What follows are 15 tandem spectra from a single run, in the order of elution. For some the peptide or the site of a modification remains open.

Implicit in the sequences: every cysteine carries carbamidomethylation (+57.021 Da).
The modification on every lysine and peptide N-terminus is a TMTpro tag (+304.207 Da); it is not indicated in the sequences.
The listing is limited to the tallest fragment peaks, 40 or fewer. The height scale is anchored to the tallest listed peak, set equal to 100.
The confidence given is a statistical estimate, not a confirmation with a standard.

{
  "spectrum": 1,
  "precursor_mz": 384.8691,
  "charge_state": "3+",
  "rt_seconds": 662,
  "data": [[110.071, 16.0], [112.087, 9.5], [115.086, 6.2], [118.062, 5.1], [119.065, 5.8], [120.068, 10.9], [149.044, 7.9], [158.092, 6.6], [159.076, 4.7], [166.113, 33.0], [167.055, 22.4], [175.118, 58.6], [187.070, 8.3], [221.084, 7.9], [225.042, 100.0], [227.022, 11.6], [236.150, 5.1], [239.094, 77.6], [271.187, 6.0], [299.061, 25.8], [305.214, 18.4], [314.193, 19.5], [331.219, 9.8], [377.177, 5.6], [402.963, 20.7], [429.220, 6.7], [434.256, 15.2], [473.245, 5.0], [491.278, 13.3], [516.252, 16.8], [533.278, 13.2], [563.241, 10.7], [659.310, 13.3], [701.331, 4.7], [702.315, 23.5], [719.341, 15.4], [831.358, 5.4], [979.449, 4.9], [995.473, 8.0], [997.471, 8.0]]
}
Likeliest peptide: EGESDRR
ID confidence: confident, 99%
Bond coverage: 5 of 6; Order not fixed by the main ion series: S4-D5
Labelled peaks: 175.118 (y1), 166.113 (y2++), 702.315 (y6-NH3), 314.193 (y2-NH3), 305.214 (whole tag), 516.252 (y4-NH3), 719.341 (y6), 434.256 (b1), 491.278 (b2), 533.278 (y4), 331.219 (y2), 112.087 (Imm-R-NH3), 429.220 (y3-NH3), 158.092 (y1-NH3), 701.331 (y6-H2O)

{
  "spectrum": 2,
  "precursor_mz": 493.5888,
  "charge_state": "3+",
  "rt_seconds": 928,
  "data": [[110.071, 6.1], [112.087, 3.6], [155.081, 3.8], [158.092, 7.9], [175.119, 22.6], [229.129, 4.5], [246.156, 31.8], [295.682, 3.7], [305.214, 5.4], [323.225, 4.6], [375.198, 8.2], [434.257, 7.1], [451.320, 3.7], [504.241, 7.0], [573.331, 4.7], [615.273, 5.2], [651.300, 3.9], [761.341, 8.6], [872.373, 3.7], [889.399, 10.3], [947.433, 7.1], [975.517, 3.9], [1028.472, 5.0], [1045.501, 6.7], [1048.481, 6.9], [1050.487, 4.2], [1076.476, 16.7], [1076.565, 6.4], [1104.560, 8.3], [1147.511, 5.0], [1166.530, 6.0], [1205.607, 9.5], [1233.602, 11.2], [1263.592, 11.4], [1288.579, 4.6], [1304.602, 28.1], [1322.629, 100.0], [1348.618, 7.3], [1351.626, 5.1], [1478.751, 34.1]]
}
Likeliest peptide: ERQEQEEAR
ID confidence: confident, 99%
Bond coverage: 7 of 8; Order not fixed by the main ion series: E4-Q5
Labelled peaks: 1478.751 (precursor), 246.156 (y2), 175.119 (y1), 1233.602 (b7), 889.399 (y7), 1205.607 (a7), 761.341 (y6), 1104.560 (b6), 375.198 (y3), 158.092 (y1-NH3), 434.257 (b1), 504.241 (y4), 1045.501 (y8), 1076.565 (a6), 305.214 (whole tag), 615.273 (y5-NH3), 1028.472 (y8-NH3), 573.331 (b2-NH3), 229.129 (y2-NH3), 975.517 (b5), 295.682 (b2++), 872.373 (y7-NH3), 112.087 (Imm-R-NH3)

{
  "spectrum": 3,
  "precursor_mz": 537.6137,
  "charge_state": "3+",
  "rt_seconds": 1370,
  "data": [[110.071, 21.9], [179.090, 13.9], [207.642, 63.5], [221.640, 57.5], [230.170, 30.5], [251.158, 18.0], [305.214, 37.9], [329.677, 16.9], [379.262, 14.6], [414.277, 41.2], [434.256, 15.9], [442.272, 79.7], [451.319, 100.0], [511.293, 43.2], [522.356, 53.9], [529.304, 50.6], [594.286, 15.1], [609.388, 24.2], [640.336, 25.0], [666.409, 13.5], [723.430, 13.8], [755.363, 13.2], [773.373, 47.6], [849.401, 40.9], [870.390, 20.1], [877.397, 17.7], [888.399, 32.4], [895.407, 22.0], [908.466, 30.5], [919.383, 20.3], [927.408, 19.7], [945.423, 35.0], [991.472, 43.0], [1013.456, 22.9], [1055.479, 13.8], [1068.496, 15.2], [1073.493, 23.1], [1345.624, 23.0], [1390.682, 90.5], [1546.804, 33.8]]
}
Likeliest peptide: HSEDDGGSAK
ID confidence: confident, 99%
Bond coverage: 9 of 9; Order not fixed by the main ion series: none
Labelled peaks: 451.319 (y1), 442.272 (b1), 221.640 (b1++), 522.356 (y2), 529.304 (b2), 773.373 (b4), 511.293 (b2-H2O), 414.277 (a1), 305.214 (whole tag), 945.423 (b6), 888.399 (b5), 640.336 (b3-H2O), 609.388 (y3), 110.071 (Imm-H), 870.390 (b5-H2O), 927.408 (b6-H2O), 329.677 (b3++), 723.430 (y5), 666.409 (y4), 755.363 (b4-H2O)

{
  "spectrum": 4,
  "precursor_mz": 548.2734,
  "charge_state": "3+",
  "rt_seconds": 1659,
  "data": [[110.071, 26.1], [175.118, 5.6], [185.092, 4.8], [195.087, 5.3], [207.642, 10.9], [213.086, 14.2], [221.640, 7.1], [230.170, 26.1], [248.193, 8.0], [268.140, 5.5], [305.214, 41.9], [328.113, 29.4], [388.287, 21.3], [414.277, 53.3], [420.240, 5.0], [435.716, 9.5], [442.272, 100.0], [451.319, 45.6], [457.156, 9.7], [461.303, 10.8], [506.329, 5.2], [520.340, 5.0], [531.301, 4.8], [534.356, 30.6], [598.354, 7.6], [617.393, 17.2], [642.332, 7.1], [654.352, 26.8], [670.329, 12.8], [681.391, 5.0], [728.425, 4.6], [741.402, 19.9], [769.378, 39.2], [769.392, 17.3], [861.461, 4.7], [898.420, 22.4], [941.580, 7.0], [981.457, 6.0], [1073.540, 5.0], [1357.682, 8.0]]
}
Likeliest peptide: HPDDEM(+15.99)M(+15.99)K
ID confidence: confident, 99%
Bond coverage: 6 of 7; Order not fixed by the main ion series: P2-D3
Labelled peaks: 442.272 (b1), 414.277 (a1), 451.319 (y1), 305.214 (whole tag), 769.378 (b4), 534.356 (y2-CH4SO), 328.113 (internal-PDD), 654.352 (b3), 110.071 (Imm-H), 898.420 (b5), 213.086 (internal-PD), 457.156 (internal-PDDE), 598.354 (y2), 221.640 (b1++), 981.457 (b6-CH4SO), 681.391 (y3-CH4SO), 185.092 (internal-PD-CO)

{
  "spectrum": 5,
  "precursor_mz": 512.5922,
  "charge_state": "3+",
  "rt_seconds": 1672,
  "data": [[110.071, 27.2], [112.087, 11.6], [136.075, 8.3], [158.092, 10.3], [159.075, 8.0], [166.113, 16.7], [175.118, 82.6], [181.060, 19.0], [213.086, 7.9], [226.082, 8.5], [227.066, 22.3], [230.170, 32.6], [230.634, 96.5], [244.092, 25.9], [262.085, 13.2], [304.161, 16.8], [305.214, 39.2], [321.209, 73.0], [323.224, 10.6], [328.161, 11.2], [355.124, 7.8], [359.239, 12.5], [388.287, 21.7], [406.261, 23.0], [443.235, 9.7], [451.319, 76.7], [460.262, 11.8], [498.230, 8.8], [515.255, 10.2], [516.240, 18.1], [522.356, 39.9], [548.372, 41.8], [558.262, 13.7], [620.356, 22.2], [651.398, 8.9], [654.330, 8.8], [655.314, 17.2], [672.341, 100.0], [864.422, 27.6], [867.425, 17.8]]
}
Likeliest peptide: TVDEDPDERR
ID confidence: confident, 99%
Bond coverage: 6 of 9; Order not fixed by the main ion series: V2-D3, E4-D5, P6-D7
Labelled peaks: 672.341 (y5), 230.634 (y3++), 175.118 (y1), 305.214 (whole tag), 864.422 (b5), 406.261 (b1), 620.356 (b3), 655.314 (y5-NH3), 166.113 (y2++), 558.262 (y4-NH3), 460.262 (y3), 112.087 (Imm-R-NH3), 328.161 (y5-NH3++), 158.092 (y1-NH3), 443.235 (y3-NH3), 498.230 (internal-PDER), 654.330 (y5-H2O), 213.086 (internal-DP)

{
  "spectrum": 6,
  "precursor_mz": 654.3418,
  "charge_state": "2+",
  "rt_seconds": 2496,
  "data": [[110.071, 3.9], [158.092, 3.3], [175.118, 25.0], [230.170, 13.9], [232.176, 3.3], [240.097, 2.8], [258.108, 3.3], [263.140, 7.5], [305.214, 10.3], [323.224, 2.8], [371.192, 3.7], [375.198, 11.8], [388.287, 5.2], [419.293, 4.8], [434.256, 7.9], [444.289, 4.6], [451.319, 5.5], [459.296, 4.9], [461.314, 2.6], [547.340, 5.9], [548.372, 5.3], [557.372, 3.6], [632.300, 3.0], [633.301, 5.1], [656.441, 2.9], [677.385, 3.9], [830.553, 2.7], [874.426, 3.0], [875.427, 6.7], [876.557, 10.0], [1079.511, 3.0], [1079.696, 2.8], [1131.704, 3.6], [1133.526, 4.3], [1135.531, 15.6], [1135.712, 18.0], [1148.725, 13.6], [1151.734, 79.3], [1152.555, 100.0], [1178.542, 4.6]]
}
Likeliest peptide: ELEQEAER
ID confidence: fairly confident, 90%
Bond coverage: 5 of 7; Order not fixed by the main ion series: Q4-E5, A6-E7
Labelled peaks: 175.118 (y1), 375.198 (y3), 305.214 (whole tag), 434.256 (b1), 547.340 (b2), 158.092 (y1-NH3), 632.300 (y5), 874.426 (y7)

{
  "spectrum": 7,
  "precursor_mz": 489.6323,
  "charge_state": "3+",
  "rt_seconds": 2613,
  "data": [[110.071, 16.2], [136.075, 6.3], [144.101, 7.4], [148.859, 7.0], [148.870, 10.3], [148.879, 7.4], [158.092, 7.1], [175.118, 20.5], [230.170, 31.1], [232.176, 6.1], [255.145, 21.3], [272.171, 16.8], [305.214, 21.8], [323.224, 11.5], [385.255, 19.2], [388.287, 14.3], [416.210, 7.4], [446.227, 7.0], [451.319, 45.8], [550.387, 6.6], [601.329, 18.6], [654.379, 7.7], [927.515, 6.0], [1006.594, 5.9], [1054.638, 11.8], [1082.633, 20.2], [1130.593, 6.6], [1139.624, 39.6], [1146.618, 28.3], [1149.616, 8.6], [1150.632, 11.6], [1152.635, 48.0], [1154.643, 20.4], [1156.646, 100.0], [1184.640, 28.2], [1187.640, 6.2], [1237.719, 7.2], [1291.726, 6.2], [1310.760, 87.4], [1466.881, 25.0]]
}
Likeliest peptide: KESELPR
ID confidence: confident, 99%
Bond coverage: 4 of 6; Order not fixed by the main ion series: K1-E2, S3-E4
Labelled peaks: 1466.881 (precursor), 305.214 (whole tag), 255.145 (y2-NH3), 175.118 (y1), 1082.633 (b4), 385.255 (y3), 601.329 (y5), 272.171 (y2), 1054.638 (a4), 158.092 (y1-NH3)

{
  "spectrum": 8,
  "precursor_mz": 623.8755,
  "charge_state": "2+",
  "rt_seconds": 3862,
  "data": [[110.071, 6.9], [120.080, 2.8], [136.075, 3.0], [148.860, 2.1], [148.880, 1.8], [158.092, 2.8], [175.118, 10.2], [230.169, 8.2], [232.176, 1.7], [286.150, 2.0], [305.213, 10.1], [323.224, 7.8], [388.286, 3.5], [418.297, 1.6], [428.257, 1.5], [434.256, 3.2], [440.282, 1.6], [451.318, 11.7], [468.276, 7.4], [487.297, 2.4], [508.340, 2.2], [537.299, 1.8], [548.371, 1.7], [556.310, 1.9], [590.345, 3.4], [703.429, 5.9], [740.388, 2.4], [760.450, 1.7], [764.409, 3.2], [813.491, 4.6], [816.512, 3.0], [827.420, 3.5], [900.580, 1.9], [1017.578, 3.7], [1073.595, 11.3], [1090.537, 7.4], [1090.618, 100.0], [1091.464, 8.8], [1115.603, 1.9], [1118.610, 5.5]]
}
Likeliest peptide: EVGLLQQR
ID confidence: fairly confident, 90%
Bond coverage: 5 of 7; Order not fixed by the main ion series: V2-G3
Labelled peaks: 175.118 (y1), 305.213 (whole tag), 703.429 (b4), 813.491 (y7), 590.345 (b3), 434.256 (b1), 816.512 (b5), 158.092 (y1-NH3), 286.150 (y2-NH3)

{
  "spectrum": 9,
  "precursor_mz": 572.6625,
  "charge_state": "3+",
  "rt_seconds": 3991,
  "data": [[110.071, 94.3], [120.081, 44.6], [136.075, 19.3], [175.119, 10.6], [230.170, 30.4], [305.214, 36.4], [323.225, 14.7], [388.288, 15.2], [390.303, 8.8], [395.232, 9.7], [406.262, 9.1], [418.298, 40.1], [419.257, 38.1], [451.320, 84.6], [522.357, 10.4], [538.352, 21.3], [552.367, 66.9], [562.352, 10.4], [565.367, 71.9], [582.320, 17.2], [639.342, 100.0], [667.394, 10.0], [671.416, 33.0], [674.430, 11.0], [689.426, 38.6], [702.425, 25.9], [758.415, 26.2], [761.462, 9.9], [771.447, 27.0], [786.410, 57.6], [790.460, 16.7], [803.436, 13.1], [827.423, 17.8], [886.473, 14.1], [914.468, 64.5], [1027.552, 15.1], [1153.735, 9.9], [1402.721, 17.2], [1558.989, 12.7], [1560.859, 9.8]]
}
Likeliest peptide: NYGFQIHTK
ID confidence: confident, 99%
Bond coverage: 8 of 8; Order not fixed by the main ion series: none
Labelled peaks: 639.342 (b3), 110.071 (Imm-H), 451.320 (y1), 552.367 (y2), 914.468 (b5), 786.410 (b4), 120.081 (Imm-F), 689.426 (y3), 419.257 (b1), 305.214 (whole tag), 671.416 (y3-H2O), 758.415 (a4), 136.075 (Imm-Y), 582.320 (b2), 1027.552 (b6), 886.473 (a5)

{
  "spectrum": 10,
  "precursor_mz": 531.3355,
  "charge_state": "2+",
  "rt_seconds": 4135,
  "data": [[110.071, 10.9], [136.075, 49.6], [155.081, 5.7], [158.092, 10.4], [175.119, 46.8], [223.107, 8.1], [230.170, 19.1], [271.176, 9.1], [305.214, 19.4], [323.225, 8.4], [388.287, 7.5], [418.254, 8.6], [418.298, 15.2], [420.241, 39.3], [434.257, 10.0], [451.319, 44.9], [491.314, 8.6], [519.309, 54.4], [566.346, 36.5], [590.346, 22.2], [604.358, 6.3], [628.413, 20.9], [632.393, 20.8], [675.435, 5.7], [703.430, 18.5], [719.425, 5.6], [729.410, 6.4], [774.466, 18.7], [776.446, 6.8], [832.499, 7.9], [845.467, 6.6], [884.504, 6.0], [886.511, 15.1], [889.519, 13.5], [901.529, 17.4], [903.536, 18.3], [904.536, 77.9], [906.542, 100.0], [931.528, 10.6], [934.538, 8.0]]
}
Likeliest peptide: EVGLALR
ID confidence: tentative, 55%
Competing matches: EGIVALR - doubtful, 20%; DVIAALR - doubtful, 15%
Labelled peaks (first sequence): 175.119 (y1), 590.346 (b3), 628.413 (y6), 305.214 (whole tag), 774.466 (b5), 703.430 (b4), 158.092 (y1-NH3), 434.257 (b1), 271.176 (y2-NH3), 675.435 (a4)

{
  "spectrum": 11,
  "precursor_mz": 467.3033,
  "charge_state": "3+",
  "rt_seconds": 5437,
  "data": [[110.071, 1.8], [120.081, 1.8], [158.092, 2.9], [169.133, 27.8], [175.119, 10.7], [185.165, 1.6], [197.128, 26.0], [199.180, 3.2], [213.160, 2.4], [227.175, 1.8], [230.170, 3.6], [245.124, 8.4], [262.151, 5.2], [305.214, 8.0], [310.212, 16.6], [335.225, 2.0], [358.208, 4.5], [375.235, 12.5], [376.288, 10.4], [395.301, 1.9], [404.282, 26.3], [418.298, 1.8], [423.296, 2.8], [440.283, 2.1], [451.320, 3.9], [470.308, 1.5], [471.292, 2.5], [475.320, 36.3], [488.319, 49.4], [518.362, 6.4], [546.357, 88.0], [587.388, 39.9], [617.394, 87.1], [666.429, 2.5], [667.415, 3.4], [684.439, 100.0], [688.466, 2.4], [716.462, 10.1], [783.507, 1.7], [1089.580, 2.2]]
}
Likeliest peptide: VAAAVPVIISR
ID confidence: confident, 99%
Bond coverage: 10 of 10; Order not fixed by the main ion series: none
Labelled peaks: 684.439 (y6), 546.357 (b3), 617.394 (b4), 488.319 (y4), 587.388 (y5), 475.320 (b2), 169.133 (internal-VP-CO), 404.282 (b1), 197.128 (internal-VP), 310.212 (internal-PVI), 375.235 (y3), 175.119 (y1), 376.288 (a1), 716.462 (b5), 245.124 (y2-NH3), 305.214 (whole tag), 518.362 (a3), 262.151 (y2), 358.208 (y3-NH3), 667.415 (y6-NH3), 199.180 (internal-II-CO), 158.092 (y1-NH3), 423.296 (internal-PVII), 666.429 (y6-H2O), 471.292 (y4-NH3), 213.160 (internal-VI), 688.466 (a5), 227.175 (internal-II), 783.507 (y7), 185.165 (internal-VI-CO), 470.308 (y4-H2O)

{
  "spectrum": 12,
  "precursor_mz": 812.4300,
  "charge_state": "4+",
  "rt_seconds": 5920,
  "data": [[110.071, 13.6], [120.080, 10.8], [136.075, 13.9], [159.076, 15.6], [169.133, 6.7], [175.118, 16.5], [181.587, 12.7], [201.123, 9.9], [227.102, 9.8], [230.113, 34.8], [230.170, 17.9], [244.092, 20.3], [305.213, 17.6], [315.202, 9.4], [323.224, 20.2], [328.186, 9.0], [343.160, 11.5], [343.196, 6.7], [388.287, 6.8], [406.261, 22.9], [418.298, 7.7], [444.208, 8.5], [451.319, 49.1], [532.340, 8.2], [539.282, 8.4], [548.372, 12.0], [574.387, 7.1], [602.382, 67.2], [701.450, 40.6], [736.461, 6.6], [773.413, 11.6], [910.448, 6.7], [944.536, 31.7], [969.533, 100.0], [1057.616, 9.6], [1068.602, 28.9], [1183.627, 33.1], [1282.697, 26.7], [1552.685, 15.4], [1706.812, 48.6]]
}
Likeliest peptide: TPVVQDLELGALPEEAAGGDEDREK
ID confidence: fairly confident, 90%
Bond coverage: 9 of 24; Order not fixed by the main ion series: P2-V3, Q5-D6, E8-A11, P13-D22, R23-E24
Labelled peaks: 602.382 (b3), 451.319 (y1), 1706.812 (y13), 701.450 (b4), 944.536 (b6), 406.261 (b1), 305.213 (whole tag), 343.160 (internal-VQD), 1057.616 (b7), 539.282 (y6-H2O++), 574.387 (a3), 910.448 (y14++), 736.461 (y3)

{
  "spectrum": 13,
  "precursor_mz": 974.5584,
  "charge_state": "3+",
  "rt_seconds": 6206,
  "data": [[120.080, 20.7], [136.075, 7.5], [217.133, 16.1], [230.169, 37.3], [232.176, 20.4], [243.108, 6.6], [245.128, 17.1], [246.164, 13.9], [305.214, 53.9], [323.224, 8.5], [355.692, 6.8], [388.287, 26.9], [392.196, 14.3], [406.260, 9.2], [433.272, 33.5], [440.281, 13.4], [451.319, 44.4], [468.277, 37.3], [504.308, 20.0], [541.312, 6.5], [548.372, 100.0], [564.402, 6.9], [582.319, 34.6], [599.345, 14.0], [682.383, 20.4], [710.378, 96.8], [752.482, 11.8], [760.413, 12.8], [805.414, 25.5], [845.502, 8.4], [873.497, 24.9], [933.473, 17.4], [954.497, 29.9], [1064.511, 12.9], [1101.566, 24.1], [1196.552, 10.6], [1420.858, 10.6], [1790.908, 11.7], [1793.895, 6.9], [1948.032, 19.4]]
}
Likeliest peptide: YNQPFFVTSLPDDKIPK
ID confidence: confident, 99%
Bond coverage: 8 of 16; Order not fixed by the main ion series: P4-F5, V7-L10, P11-I15
Labelled peaks: 548.372 (y2), 710.378 (b3), 305.214 (whole tag), 451.319 (y1), 468.277 (b1), 582.319 (b2), 954.497 (b5), 873.497 (internal-PDDKI), 1101.566 (b6), 120.080 (Imm-F), 682.383 (a3), 245.128 (internal-PF), 217.133 (internal-PF-CO), 392.196 (internal-PFF), 440.281 (a1), 760.413 (internal-PDDK), 1420.858 (y7), 136.075 (Imm-Y), 243.108 (internal-NQ)

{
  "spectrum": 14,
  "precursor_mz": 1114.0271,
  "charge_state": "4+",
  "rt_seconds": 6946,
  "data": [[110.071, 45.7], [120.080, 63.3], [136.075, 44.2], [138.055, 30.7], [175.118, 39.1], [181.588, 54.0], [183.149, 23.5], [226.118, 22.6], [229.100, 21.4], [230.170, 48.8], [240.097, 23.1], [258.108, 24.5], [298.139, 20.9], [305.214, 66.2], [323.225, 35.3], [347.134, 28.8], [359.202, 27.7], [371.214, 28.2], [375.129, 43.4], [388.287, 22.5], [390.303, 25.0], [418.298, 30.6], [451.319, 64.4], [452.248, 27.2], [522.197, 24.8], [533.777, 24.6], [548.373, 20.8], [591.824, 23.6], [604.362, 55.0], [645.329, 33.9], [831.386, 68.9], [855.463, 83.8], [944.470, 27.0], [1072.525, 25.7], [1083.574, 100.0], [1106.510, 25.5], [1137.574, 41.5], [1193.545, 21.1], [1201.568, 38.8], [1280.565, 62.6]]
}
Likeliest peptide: M(+15.99)YTDIQEPMLNAAQEQFGGNPFASLVSSSSSAEGTQPSR
ID confidence: fairly confident, 90%
Bond coverage: 11 of 38; Order not fixed by the main ion series: Y2-D4, P8-V26, S29-E33, G34-Q36, P37-S38
Labelled peaks: 831.386 (b4), 305.214 (whole tag), 120.080 (Imm-F), 1280.565 (y13), 136.075 (Imm-Y), 1137.574 (b7-CH4SO), 175.118 (y1), 1201.568 (b7), 645.329 (y6), 359.202 (y3), 452.248 (b1), 944.470 (b5), 1072.525 (b6), 1106.510 (y11), 258.108 (internal-AEG), 240.097 (internal-AEG-H2O), 1193.545 (y12)

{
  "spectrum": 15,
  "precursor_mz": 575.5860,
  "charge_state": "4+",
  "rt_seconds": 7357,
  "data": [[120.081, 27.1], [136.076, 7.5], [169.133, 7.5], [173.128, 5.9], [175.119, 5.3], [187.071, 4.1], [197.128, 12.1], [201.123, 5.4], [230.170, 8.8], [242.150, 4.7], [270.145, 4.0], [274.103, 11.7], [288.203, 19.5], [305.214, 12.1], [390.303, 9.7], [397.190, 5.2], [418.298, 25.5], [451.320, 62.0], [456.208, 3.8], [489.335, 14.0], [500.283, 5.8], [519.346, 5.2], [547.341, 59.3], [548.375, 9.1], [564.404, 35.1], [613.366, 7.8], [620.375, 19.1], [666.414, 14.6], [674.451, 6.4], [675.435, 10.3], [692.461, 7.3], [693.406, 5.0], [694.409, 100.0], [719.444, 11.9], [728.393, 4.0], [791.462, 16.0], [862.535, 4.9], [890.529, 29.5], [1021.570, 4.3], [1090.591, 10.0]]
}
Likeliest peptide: IEFPVMSISGELQLK
ID confidence: confident, 99%
Bond coverage: 9 of 14; Order not fixed by the main ion series: S7-L12
Labelled peaks: 694.409 (b3), 451.320 (y1), 547.341 (b2), 564.404 (y2), 890.529 (b5), 120.081 (Imm-F), 418.298 (b1), 791.462 (b4), 666.414 (a3), 197.128 (internal-PV), 305.214 (whole tag), 274.103 (internal-SGE), 675.435 (y3-NH3), 1090.591 (b7-H2O), 390.303 (a1), 169.133 (internal-PV-CO), 692.461 (y3), 674.451 (y3-H2O), 173.128 (internal-SI-CO), 201.123 (internal-SI), 519.346 (a2), 862.535 (a5), 242.150 (internal-LQ), 1021.570 (b6), 187.071 (internal-GE)

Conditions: The sample was prepared from Mus musculus. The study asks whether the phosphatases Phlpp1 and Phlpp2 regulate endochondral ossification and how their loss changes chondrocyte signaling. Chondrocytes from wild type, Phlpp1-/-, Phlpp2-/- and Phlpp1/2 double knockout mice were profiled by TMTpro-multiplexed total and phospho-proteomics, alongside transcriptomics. The protease used was trypsin. Measured on Orbitrap Fusion Lumos.